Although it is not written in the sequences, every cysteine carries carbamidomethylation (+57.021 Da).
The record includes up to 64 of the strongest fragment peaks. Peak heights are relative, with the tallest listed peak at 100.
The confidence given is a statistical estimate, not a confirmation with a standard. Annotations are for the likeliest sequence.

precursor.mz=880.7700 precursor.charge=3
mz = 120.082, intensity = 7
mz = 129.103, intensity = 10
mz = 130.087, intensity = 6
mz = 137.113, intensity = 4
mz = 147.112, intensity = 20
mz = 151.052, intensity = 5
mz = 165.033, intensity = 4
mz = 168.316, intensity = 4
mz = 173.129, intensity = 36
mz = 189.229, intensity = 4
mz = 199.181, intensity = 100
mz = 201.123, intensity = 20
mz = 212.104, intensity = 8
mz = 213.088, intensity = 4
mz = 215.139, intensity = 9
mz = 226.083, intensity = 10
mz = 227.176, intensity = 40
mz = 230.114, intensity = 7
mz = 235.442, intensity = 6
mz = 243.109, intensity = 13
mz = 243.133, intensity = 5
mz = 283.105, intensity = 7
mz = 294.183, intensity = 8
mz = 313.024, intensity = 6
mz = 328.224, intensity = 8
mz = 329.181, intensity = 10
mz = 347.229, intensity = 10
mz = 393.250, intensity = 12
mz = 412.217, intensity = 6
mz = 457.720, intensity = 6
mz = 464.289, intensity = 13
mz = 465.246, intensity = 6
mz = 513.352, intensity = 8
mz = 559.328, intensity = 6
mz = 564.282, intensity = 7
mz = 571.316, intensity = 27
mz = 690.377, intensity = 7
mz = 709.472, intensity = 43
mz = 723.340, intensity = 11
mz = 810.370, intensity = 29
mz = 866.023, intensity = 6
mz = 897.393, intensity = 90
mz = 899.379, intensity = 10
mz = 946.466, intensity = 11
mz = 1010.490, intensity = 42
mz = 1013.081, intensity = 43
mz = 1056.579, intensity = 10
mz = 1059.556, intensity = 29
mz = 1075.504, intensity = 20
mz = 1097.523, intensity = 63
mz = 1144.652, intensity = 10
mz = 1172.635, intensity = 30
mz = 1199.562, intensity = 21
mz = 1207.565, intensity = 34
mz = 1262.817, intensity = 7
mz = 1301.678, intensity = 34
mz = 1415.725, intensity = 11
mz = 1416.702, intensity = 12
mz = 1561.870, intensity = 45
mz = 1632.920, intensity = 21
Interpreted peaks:
y_1 +K 147.112
y_3 +SL 347.229
y_6 +SCE 723.340
y_7 +S 810.370
y_8 +S 897.393
y_9 +L 1010.490
y_10 +S 1097.523
y_21(2+) 1207.565
b_2 +LI 227.176
b_3 +T 328.224
b_8 946.466
b_9 +L 1059.556
b_10 +L 1172.635
b_11 +E 1301.678
b_12 +N 1415.725
y_1-H2O 129.103
y_1-NH3 130.087
a_2 199.181
internal SL-CO 173.129
internal SL 201.123
internal IT 215.139
internal NQ 243.109
internal LE 243.133
internal QSL 329.181
Candidate sequences: {"LITEMDRSLLENQSLSSSCESLK": 0.99}
Formula: C108H186N30O42S2
Calculated mass: 2639.2782 Da
Mass error: +3.8 ppm
Explained intensity: 61%
Protein: Golgin subfamily B member 1 (GOLGB1, Q14789)
Position in protein: 1551-1573
Protein's organism: Homo sapiens
Precursor neutral mass: 2639.288 Da

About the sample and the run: The sample was prepared from Homo sapiens. The proteins underwent trypsin digestion. Note that fragmentation was by HCD.